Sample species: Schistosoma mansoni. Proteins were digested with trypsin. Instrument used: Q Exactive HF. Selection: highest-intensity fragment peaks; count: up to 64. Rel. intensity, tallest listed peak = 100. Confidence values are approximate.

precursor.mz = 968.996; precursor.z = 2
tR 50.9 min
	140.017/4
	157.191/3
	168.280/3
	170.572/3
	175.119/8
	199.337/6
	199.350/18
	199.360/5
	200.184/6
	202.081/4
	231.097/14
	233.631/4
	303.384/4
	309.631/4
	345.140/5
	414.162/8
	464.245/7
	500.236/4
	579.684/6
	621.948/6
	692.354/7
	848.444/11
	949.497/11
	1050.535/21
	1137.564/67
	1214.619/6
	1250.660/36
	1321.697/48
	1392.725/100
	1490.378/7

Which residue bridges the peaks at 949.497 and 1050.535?
The residue mass of threonine (T) is 101.048, which matches the gap of 101.038.

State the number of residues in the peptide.
A total of 19 residues.

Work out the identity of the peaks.
y14: 1392.725
y11: 1137.564
y13: 1321.697
y12: 1250.660
y10: 1050.535
b2: 231.097
y9: 949.497
y8: 848.444
b4-H2O: 414.162
y1: 175.119
y4: 464.245
y6: 692.354
b3: 345.140
int. NS: 202.081

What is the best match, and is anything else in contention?
TENSIAAISTTGVVESTTR
Chance of being right: 99%

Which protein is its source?
Vinculin (A0A5K4F2D8), residues 547 to 565 (other genes whose proteins hold it: 4).

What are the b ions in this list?
b2 and b3.

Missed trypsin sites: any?
None were missed.